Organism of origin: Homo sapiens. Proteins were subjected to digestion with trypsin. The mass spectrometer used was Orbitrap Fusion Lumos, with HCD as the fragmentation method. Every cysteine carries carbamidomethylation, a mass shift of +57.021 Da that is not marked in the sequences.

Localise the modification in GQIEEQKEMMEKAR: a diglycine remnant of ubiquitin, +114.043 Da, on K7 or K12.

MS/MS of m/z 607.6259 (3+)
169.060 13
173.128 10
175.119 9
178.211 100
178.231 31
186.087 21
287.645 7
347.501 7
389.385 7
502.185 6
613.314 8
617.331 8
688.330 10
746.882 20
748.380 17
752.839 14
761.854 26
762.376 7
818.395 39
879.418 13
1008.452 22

K12 accounts for y5 at 748.380, y6 at 879.418 and y7 at 1008.452, which K7 cannot do. The peptide is GQIEEQKEMMEK(gg)AR, with the modification on K12.

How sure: secure, 99%
Labelled peaks: [(169.060, "b2-NH3"), (175.119, "y1"), (186.087, "b2"), (617.331, "y4"), (688.330, "y10-H2O 2+"), (748.380, "y5"), (752.839, "y11-H2O 2+"), (761.854, "y11 2+"), (818.395, "y12 2+"), (879.418, "y6"), (1008.452, "y7")]